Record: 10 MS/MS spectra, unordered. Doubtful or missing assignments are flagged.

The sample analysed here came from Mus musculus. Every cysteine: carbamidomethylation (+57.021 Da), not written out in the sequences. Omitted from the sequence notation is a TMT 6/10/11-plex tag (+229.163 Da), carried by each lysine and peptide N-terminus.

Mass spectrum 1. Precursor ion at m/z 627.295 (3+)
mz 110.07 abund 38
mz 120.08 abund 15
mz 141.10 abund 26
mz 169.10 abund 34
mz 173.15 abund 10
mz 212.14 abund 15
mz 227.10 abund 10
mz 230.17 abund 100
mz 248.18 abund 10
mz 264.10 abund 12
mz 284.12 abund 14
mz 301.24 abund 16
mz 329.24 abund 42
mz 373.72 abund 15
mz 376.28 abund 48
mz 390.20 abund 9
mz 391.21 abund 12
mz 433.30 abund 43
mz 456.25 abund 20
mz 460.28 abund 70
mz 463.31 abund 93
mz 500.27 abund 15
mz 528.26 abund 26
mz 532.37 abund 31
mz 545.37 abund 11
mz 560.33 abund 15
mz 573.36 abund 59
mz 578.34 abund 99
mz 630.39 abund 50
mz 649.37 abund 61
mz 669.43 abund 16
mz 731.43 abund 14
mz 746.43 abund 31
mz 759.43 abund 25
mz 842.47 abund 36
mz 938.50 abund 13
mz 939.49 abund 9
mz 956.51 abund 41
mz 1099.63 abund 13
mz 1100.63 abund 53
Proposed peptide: VMLGET[Phospho]NPADS[Phospho]K (99%)
Intensity explained: 43%
What each peak is:
| m/z | ion |
|---|---|
| 376.28 | y1 |
| 329.24 | b1 |
| 460.28 | b2 |
| 573.36 | b3 |
| 630.39 | b4 |
| 759.43 | b5 |
| 560.33 | y3-H3PO4 |
| 842.47 | b6-H3PO4 |
| 956.51 | b7-H3PO4 |
| 301.24 | a1 |
| 545.37 | a3 |
| 731.43 | a5 |
| 284.12 | internal PAD |
| 230.17 | cleaved tag |

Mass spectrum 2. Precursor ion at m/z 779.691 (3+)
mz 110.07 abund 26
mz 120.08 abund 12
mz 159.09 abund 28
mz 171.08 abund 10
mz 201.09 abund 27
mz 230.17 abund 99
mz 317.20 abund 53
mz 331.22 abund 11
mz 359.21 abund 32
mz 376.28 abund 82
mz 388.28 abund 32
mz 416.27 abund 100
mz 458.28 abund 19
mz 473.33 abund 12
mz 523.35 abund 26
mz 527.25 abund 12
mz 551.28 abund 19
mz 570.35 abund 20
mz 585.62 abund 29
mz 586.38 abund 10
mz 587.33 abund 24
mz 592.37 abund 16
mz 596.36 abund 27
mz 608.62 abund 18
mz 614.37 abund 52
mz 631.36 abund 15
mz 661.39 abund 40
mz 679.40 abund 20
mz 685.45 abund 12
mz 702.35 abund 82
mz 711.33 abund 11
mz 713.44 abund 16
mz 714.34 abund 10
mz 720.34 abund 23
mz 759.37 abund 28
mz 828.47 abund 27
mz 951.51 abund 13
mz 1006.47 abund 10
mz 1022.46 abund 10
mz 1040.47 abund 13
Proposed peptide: SVPTVDSGNEDDDSS[Phospho]FK (85%) / SVPTVDSGNEDDDS[Phospho]SFK (10%)
Intensity explained: 54%
What each peak is, assuming the first:
| m/z | ion |
|---|---|
| 376.28 | y1 |
| 523.35 | y2 |
| 317.20 | b1 |
| 416.27 | b2 |
| 614.37 | b4 |
| 713.44 | b5 |
| 828.47 | b6 |
| 592.37 | y3-H3PO4 |
| 679.40 | y4-H3PO4 |
| 759.37 | y4-H2O |
| 596.36 | b4-H2O |
| 388.28 | a2 |
| 586.38 | a4 |
| 685.45 | a5 |
| 120.08 | imm. F |
| 230.17 | cleaved tag |

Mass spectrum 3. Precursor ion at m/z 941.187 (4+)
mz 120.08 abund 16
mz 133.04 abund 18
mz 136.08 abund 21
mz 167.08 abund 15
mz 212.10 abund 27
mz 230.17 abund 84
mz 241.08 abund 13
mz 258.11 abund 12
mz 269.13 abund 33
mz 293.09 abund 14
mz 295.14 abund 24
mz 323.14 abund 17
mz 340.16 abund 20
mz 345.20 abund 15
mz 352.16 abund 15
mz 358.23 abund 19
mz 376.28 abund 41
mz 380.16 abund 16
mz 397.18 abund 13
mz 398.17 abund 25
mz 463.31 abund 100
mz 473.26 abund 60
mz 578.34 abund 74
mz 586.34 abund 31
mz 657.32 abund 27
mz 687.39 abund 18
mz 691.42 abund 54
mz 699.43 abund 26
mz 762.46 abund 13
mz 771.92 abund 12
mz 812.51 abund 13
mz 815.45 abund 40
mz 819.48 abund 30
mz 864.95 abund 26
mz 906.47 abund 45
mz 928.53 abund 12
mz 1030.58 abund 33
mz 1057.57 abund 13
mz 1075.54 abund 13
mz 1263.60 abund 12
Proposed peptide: QDITQLEESIRADT[Phospho]PS[Phospho]GDEQEPNGALDSK (95%)
Intensity explained: 74%
What each peak is:
| m/z | ion |
|---|---|
| 376.28 | y1 |
| 463.31 | y2 |
| 578.34 | y3 |
| 691.42 | y4 |
| 762.46 | y5 |
| 819.48 | y6 |
| 1030.58 | y8 |
| 358.23 | b1 |
| 473.26 | b2 |
| 586.34 | b3 |
| 687.39 | b4 |
| 815.45 | b5 |
| 928.53 | b6 |
| 1057.57 | b7 |
| 771.92 | b11²⁺ |
| 864.95 | b13²⁺ |
| 906.47 | b14-H3PO4²⁺ |
| 212.10 | internal PN |
| 258.11 | internal EQ |
| 269.13 | internal PNG |
| 340.16 | internal PNGA |
| 398.17 | internal EPNG |
| 230.17 | cleaved tag |

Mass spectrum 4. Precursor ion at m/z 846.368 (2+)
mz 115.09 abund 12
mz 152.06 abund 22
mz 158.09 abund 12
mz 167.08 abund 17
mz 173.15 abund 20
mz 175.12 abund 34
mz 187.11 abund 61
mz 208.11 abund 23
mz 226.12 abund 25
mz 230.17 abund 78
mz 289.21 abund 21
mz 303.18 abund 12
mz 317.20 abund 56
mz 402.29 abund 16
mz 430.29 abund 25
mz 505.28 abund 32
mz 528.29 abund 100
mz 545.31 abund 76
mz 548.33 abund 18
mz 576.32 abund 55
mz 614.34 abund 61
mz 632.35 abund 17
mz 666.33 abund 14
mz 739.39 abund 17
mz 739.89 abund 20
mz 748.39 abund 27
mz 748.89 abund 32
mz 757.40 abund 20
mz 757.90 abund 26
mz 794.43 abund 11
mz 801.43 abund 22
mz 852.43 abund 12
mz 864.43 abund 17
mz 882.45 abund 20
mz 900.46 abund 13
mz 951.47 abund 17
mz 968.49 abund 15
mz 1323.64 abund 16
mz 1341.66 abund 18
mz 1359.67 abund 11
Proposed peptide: SLDS[Phospho]PTSS[Phospho]PGAGAR (65%) / SLDS[Phospho]PTS[Phospho]SPGAGAR (10%) / SLDSPTS[Phospho]S[Phospho]PGAGAR (10%) / SLDS[Phospho]PT[Phospho]SSPGAGAR (5%)
What each peak is, assuming the first:
| m/z | ion |
|---|---|
| 175.12 | y1 |
| 303.18 | y3 |
| 528.29 | y6 |
| 317.20 | b1 |
| 430.29 | b2 |
| 545.31 | b3 |
| 158.09 | y1-NH3 |
| 882.45 | y10-H3PO4 |
| 614.34 | b4-H3PO4 |
| 289.21 | a1 |
| 402.29 | a2 |
| 226.12 | internal PGA |
| 230.17 | cleaved tag |

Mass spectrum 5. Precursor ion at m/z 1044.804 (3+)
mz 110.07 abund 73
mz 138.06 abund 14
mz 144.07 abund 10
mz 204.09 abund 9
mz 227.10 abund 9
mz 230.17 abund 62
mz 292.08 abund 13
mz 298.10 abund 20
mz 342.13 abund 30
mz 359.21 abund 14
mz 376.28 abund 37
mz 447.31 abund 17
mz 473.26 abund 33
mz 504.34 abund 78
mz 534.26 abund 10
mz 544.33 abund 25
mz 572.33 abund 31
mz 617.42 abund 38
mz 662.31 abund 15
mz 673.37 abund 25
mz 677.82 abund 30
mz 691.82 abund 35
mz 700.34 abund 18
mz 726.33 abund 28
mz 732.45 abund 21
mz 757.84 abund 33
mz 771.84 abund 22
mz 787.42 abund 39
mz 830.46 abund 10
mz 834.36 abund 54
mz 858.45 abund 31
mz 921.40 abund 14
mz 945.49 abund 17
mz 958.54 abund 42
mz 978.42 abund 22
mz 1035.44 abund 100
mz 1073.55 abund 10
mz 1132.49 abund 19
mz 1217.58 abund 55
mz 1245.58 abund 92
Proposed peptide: ENVTNASQEDSDTGNDTS[Phospho]PEDIGAK (70%) / ENVTNASQEDS[Phospho]DTGNDTSPEDIGAK (15%) / ENVTNASQEDSDTGNDT[Phospho]SPEDIGAK (10%) / ENVTNASQEDSDT[Phospho]GNDTSPEDIGAK (5%)
What each peak is, assuming the first:
| m/z | ion |
|---|---|
| 376.28 | y1 |
| 447.31 | y2 |
| 504.34 | y3 |
| 617.42 | y4 |
| 732.45 | y5 |
| 958.54 | y7 |
| 359.21 | b1 |
| 473.26 | b2 |
| 572.33 | b3 |
| 673.37 | b4 |
| 787.42 | b5 |
| 858.45 | b6 |
| 945.49 | b7 |
| 1073.55 | b8 |
| 544.33 | a3 |
| 830.46 | a6 |
| 342.13 | internal PED |
| 230.17 | cleaved tag |

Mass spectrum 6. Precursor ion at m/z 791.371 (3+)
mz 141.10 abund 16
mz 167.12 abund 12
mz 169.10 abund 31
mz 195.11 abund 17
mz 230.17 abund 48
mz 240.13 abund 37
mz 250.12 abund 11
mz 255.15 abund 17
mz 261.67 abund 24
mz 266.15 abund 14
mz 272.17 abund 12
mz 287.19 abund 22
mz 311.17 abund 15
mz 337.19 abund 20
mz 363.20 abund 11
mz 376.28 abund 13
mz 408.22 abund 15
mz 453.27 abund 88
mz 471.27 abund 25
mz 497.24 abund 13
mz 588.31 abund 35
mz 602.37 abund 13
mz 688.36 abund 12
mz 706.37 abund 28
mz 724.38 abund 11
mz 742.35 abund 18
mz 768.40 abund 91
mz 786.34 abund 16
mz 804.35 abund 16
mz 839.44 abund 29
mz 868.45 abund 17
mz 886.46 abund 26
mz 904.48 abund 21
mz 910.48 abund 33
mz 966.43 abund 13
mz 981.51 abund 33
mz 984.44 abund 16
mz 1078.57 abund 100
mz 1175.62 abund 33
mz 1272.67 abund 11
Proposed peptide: GPS[Phospho]PSSPT[Phospho]PPPAAAPAEQAPR (80%) / GPS[Phospho]PSS[Phospho]PTPPPAAAPAEQAPR (15%)
What each peak is, assuming the first:
| m/z | ion |
|---|---|
| 272.17 | y2 |
| 471.27 | y4 |
| 768.40 | y7 |
| 839.44 | y8 |
| 910.48 | y9 |
| 981.51 | y10 |
| 1078.57 | y11 |
| 1175.62 | y12 |
| 588.31 | y12²⁺ |
| 1272.67 | y13 |
| 287.19 | b1 |
| 255.15 | y2-NH3 |
| 453.27 | b3-H3PO4 |
| 724.38 | b6-H3PO4 |
| 804.35 | b6-H2O |
| 141.10 | internal PA-CO |
| 167.12 | internal PP-CO |
| 169.10 | internal PA |
| 195.11 | internal PP |
| 240.13 | internal PAA |
| 266.15 | internal PPA |
| 311.17 | internal PAAA |
| 337.19 | internal PPAA |
| 363.20 | internal PPPA |
| 408.22 | internal PPAAA |
| 497.24 | internal PAEQA |
| 230.17 | cleaved tag |

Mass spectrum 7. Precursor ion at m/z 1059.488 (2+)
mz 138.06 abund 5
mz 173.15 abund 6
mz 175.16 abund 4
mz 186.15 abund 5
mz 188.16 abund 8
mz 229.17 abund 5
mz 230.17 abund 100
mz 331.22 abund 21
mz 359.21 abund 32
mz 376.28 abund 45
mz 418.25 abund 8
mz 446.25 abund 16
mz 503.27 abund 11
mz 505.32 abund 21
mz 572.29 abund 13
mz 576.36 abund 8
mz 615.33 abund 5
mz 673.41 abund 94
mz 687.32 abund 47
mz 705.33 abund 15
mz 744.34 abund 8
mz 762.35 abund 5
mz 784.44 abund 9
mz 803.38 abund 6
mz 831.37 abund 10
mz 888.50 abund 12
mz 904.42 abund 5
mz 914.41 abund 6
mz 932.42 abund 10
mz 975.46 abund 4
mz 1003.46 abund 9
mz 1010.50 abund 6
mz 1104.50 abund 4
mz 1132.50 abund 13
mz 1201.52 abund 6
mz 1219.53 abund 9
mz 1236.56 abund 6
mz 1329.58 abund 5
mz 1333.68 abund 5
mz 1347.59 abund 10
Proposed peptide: ESGSDGS[Phospho]TAESQPAEK (90%)
Intensity explained: 86%
What each peak is:
| m/z | ion |
|---|---|
| 376.28 | y1 |
| 505.32 | y2 |
| 576.36 | y3 |
| 673.41 | y4 |
| 888.50 | y6 |
| 359.21 | b1 |
| 446.25 | b2 |
| 503.27 | b3 |
| 705.33 | b5 |
| 762.35 | b6 |
| 784.44 | y5-NH3 |
| 572.29 | b4-H2O |
| 687.32 | b5-H2O |
| 744.34 | b6-H2O |
| 831.37 | b7-H3PO4 |
| 932.42 | b8-H3PO4 |
| 1003.46 | b9-H3PO4 |
| 1132.50 | b10-H3PO4 |
| 1219.53 | b11-H3PO4 |
| 1347.59 | b12-H3PO4 |
| 331.22 | a1 |
| 418.25 | a2 |
| 1010.50 | prec-H3PO4²⁺ |
| 230.17 | cleaved tag |

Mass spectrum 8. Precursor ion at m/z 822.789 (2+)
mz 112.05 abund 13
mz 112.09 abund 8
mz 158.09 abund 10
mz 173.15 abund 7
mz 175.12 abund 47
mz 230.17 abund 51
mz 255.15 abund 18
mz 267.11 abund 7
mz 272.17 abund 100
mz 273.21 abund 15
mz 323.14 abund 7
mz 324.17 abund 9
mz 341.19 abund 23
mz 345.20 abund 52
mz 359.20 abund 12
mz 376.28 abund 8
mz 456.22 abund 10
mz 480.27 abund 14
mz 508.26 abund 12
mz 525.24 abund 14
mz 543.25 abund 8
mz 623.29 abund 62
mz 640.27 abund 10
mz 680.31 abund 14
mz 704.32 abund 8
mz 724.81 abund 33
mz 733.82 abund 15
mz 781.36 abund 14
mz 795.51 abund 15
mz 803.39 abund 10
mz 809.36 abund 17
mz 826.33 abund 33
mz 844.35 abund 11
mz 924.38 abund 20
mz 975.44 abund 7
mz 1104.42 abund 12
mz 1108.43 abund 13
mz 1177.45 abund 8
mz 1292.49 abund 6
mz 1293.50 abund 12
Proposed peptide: DYDGEDS[Phospho]DS[Phospho]PR (99%)
Intensity explained: 63%
What each peak is:
| m/z | ion |
|---|---|
| 175.12 | y1 |
| 272.17 | y2 |
| 345.20 | b1 |
| 508.26 | b2 |
| 623.29 | b3 |
| 680.31 | b4 |
| 809.36 | b5 |
| 924.38 | b6 |
| 158.09 | y1-NH3 |
| 255.15 | y2-NH3 |
| 341.19 | y3-H3PO4 |
| 456.22 | y4-H3PO4 |
| 1108.43 | b8-H3PO4 |
| 480.27 | a2 |
| 781.36 | a5 |
| 112.09 | imm. R-NH3 |
| 230.17 | cleaved tag |

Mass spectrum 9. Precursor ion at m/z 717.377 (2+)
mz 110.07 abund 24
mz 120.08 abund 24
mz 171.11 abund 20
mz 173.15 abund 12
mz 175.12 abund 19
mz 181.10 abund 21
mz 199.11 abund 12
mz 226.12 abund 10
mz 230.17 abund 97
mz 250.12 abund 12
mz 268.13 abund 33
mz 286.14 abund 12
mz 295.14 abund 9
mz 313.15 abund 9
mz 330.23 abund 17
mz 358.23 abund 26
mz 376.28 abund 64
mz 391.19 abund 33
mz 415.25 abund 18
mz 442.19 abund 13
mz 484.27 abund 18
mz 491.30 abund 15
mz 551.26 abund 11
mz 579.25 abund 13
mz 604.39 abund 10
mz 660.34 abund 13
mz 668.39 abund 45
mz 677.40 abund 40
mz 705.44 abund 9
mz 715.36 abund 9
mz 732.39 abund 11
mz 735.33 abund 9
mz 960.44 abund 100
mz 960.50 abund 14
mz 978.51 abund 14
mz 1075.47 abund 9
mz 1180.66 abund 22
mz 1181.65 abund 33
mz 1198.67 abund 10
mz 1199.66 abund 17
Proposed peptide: QGS[Phospho]FTIDK (98%)
Intensity explained: 40%
What each peak is:
| m/z | ion |
|---|---|
| 376.28 | y1 |
| 491.30 | y2 |
| 604.39 | y3 |
| 705.44 | y4 |
| 358.23 | b1 |
| 415.25 | b2 |
| 484.27 | b3-H3PO4 |
| 732.39 | b5-H3PO4 |
| 960.50 | b7-H3PO4 |
| 330.23 | a1 |
| 668.39 | prec-H3PO4²⁺ |
| 120.08 | imm. F |
| 230.17 | cleaved tag |

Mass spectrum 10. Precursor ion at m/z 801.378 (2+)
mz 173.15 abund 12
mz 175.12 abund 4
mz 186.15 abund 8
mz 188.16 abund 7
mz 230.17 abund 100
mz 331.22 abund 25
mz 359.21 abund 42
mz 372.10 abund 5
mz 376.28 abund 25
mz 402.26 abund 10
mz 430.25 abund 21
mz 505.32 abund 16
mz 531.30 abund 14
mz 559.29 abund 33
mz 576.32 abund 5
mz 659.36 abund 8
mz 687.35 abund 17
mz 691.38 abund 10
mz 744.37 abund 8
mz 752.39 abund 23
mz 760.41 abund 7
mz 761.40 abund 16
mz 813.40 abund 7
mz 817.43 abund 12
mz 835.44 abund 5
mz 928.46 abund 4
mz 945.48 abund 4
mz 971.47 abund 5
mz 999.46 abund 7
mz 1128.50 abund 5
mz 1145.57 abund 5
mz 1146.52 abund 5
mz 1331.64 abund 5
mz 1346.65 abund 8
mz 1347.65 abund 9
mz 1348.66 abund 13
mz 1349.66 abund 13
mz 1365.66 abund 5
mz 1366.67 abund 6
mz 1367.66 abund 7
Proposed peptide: EAEQGS[Phospho]GEEK (99%)
Intensity explained: 74%
What each peak is:
| m/z | ion |
|---|---|
| 376.28 | y1 |
| 505.32 | y2 |
| 691.38 | y4 |
| 359.21 | b1 |
| 430.25 | b2 |
| 559.29 | b3 |
| 687.35 | b4 |
| 744.37 | b5 |
| 760.41 | y5-H3PO4 |
| 817.43 | y6-H3PO4 |
| 945.48 | y7-H3PO4 |
| 1145.57 | y9-H3PO4 |
| 813.40 | b6-H3PO4 |
| 999.46 | b8-H3PO4 |
| 1128.50 | b9-H3PO4 |
| 331.22 | a1 |
| 402.26 | a2 |
| 531.30 | a3 |
| 659.36 | a4 |
| 752.39 | prec-H3PO4²⁺ |
| 230.17 | cleaved tag |